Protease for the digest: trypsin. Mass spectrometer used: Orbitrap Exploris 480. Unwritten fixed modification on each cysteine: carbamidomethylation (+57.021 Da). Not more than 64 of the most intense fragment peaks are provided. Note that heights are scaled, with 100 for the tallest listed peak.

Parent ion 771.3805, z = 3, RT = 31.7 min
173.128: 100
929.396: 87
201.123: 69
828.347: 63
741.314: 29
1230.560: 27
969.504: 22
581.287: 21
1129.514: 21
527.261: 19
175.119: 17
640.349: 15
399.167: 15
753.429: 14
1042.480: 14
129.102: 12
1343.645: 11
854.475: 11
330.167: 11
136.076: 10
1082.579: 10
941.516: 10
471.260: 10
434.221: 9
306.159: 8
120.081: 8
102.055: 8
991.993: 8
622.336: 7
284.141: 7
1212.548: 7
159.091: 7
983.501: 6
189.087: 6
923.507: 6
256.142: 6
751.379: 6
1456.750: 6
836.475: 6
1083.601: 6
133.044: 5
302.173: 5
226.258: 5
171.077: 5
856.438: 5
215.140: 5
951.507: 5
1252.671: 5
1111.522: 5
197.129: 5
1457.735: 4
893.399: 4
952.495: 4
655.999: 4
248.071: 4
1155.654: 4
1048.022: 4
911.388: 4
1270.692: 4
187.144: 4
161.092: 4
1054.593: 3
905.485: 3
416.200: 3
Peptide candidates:
- SLEPWDKLITSLTSCFQMR 90%
Chemical formula: C102H162N26O31S2
Monoisotopic mass: 2311.1341 Da
Mass error: -6.2 ppm
Share of listed intensity explained: 82%
Bond coverage: 13 of 18
Order not fixed by the main ion series: S1-L2, P4-L8
Explained peaks: 175.119 (y1), 306.159 (y2), 434.221 (y3), 581.287 (y4), 741.314 (y5), 828.347 (y6), 929.396 (y7), 1042.480 (y8), 1129.514 (y9), 1230.560 (y10), 1343.645 (y11), 991.993 (y16^2+), 201.123 (b2), 330.167 (b3), 969.504 (b8), 1082.579 (b9), 911.388 (y7-H2O), 1212.548 (y10-H2O), 173.128 (a2), 302.173 (a3), 1054.593 (a9), 161.092 (int(TS-CO)), 171.077 (int(TS-H2O)), 187.144 (int(IT-CO)), 189.087 (int(TS)), 197.129 (int(IT-H2O)), 215.140 (int(IT)), 248.071 (int(SC)), 256.142 (int(PW-CO)), 284.141 (int(PW)), 399.167 (int(PWD)), 527.261 (int(PWDK)), 640.349 (int(PWDKL)), 753.429 (int(PWDKLI)), 102.055 (Imm-E), 120.081 (Imm-F), 133.044 (Imm-C(cam)), 159.091 (Imm-W)